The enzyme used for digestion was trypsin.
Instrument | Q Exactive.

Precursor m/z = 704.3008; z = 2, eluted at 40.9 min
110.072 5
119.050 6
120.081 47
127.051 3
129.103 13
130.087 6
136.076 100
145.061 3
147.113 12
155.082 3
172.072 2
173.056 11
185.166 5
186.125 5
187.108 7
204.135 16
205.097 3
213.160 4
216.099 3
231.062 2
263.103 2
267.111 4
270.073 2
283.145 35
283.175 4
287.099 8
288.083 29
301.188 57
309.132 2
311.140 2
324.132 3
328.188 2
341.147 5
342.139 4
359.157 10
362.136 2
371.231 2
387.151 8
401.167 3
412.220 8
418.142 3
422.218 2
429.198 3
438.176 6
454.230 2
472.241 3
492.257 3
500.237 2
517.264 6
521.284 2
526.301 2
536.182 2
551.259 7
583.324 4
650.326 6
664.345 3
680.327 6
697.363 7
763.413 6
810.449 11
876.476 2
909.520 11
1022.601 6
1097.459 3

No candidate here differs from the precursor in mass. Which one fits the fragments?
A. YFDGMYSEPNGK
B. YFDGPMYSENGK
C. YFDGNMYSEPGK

(C)

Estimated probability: 99%
Fragment ions: 120.081 (immonium F) | 129.103 (y(1)-H2O) | 130.087 (y(1)-NH3) | 136.076 (immonium Y) | 147.113 (y(1)) | 155.082 (internal-PG) | 172.072 (internal-GN) | 186.125 (y(2)-H2O) | 187.108 (y(2)-NH3) | 204.135 (y(2)) | 263.103 (internal-FD) | 283.145 (a(2)) | 283.175 (y(3)-H2O) | 287.099 (internal-DGN) | 301.188 (y(3)) | 311.140 (b(2)) | 412.220 (y(4)-H2O) | 418.142 (internal-DGNM) | 500.237 (y(5)-NH3) | 517.264 (y(5)) | 680.327 (y(6)) | 1097.459 (y(10))
Likely interfering peptide: GDDVLVINGHEIK (2+), giving 173.056 (b(2)) | 288.083 (b(3)) | 387.151 (b(4)) | 526.301 (y(4)) | 583.324 (y(5)) | 697.363 (y(6)) | 810.449 (y(7)) | 909.520 (y(8)) | 1022.601 (y(9))